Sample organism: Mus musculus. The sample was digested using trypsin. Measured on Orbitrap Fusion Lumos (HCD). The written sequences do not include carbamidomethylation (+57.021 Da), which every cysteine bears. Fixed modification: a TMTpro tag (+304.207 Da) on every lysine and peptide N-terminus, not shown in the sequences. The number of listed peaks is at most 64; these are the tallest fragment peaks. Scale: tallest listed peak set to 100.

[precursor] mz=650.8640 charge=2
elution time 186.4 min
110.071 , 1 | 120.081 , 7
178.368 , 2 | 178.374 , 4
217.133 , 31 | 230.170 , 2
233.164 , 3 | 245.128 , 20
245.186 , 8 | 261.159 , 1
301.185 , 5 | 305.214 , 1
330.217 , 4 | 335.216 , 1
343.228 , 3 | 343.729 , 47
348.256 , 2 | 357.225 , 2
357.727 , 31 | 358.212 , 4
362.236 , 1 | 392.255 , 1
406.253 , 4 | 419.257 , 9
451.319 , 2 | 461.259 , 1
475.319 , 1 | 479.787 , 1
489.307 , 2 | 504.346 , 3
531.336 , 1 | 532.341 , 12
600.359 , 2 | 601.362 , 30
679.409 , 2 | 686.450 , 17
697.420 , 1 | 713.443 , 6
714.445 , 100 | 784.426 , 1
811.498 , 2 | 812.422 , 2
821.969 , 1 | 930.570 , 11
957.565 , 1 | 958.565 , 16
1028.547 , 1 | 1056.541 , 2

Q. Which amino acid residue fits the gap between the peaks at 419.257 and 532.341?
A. Here the gap is 113.084, a match for leucine or isoleucine (L/I) with its residue mass of 113.084.

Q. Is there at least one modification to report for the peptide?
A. Yes, the peptide carries phosphorylation on S3.

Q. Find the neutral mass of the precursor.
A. First m/z − 1.00728, then × 2: 1299.713 Da.

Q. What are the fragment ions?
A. 245.186 y2 | 392.255 y3 | 489.307 y4 | 419.257 b1 | 532.341 b2 | 812.422 b4 | 1056.541 b6 | 601.362 b3-H3PO4 | 714.445 b4-H3PO4 | 811.498 b5-H3PO4 | 958.565 b6-H3PO4 | 504.346 a2 | 784.426 a4 | 1028.547 a6 | 217.133 internal PF-CO | 233.164 internal FI-CO | 245.128 internal PF | 261.159 internal FI | 358.212 internal LPF | 120.081 immonium F | 305.214 whole tag

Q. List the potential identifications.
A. NLS[Phospho]LPFIL
Estimated probability: 0.99

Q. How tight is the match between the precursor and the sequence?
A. Since the calculated m/z is 650.8655, the error works out to -2.3 ppm.

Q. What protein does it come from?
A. Cationic amino acid transporter 2 (Slc7a2, P18581), residues 643 to 650.

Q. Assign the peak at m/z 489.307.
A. The peak at m/z 489.307 is assigned to y4, which represents the last 4 residues (PFIL), charge 1+.

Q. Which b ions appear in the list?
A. b1, b2, b4 and b6.